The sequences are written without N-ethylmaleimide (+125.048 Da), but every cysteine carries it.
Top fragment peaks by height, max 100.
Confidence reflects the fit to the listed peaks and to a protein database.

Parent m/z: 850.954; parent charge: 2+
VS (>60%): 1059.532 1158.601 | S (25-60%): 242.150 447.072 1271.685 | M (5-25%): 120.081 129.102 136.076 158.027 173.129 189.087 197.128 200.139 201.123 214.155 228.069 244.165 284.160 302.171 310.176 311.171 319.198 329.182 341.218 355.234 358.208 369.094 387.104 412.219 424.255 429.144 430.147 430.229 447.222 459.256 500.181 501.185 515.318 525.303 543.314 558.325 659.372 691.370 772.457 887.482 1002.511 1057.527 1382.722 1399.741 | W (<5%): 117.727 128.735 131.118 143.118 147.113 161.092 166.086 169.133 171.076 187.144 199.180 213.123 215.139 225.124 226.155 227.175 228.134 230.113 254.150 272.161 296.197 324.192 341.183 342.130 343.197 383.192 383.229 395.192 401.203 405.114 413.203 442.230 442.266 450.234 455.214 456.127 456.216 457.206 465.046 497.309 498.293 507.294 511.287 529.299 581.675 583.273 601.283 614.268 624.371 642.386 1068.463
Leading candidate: TSIQLVGDDLTVTNPK
Conf.: 0.99
Mods: none
Chemical formula: C73H125N19O27
Intensity explained: 65%
Bonds covered: 14 of 15
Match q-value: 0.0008
Source protein: Enolase (enol-1, Q27527)
Location: 312-327
Stretches of unproven order: T1-S2
Marked peaks: 129.102: y1-H2O, 147.113: y1, 161.092: a2, 171.076: b2-H2O, 173.129: int(SI-CO), 187.144: int(LT-CO), 189.087: b2, 197.128: int(LT-H2O), 201.123: int(SI), 214.155: int(IQ-CO), 215.139: int(LT), 226.155: y2-H2O, 242.150: int(IQ), 244.165: y2, 284.160: b3-H2O, 302.171: b3, 311.171: int(SIQ-H2O), 329.182: int(SIQ), 341.183: y3-NH3, 341.218: int(QLV), 355.234: int(IQL), 358.208: y3, 412.219: b4-H2O, 413.203: b4-NH3, 430.229: b4, 442.230: y4-NH3, 442.266: int(SIQL), 459.256: y4, 515.318: a5, 525.303: b5-H2O, 543.314: b5, 558.325: y5, 624.371: b6-H2O, 642.386: b6, 659.372: y6, 691.370: y13-H2O²⁺, 772.457: y7, 887.482: y8, 1002.511: y9, 1059.532: y10, 1158.601: y11, 1271.685: y12, 1382.722: y13-NH3, 1399.741: y13

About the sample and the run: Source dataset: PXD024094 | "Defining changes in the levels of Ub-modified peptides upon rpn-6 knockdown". The origin of the sample is Caenorhabditis elegans. The sample: material: whole worms; genotype: wild type; time: day 5 of adulthood; extract: diGly (K-ε-GG) peptide enrichment; treatment: vector RNAi (control). Proteins were cut into peptides with trypsin. Precursors were fragmented using HCD; instrument: Q Exactive HF.